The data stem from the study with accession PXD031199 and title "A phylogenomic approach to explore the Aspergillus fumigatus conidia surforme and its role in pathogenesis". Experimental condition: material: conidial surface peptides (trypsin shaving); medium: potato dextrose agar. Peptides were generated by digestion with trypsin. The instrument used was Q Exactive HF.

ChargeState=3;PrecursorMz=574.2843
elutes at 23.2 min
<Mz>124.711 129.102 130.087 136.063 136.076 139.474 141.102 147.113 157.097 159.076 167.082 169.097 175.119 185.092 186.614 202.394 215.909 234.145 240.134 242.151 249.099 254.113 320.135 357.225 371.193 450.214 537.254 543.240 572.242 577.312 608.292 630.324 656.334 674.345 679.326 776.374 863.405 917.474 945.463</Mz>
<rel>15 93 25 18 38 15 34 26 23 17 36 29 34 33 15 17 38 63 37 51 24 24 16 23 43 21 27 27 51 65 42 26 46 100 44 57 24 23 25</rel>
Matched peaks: 129.102 y1-18; 130.087 y1-17; 147.113 y1; 234.145 y2; 240.134 int(PAA); 357.225 b3; 450.214 y4; 537.254 y5; 543.240 int(PAASTD); 608.292 y6; 656.334 b6-18; 674.345 b6; 679.326 y7; 776.374 y8; 863.405 y9; 917.474 a9; 945.463 b9
ID: RTVTDTPSSPAASTDSK [0.99]
PTMs: none
Chemical formula: C69H117N21O30
Theoretical neutral mass: 1719.8275 Da
Precursor mass error: +2.1 ppm
Backbone bonds with an ion: 10 of 16
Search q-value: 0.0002
Observed mass: 1719.831 Da
Order not fixed by the main ion series: R1-V3, T4-T6, P7-S8, T14-D15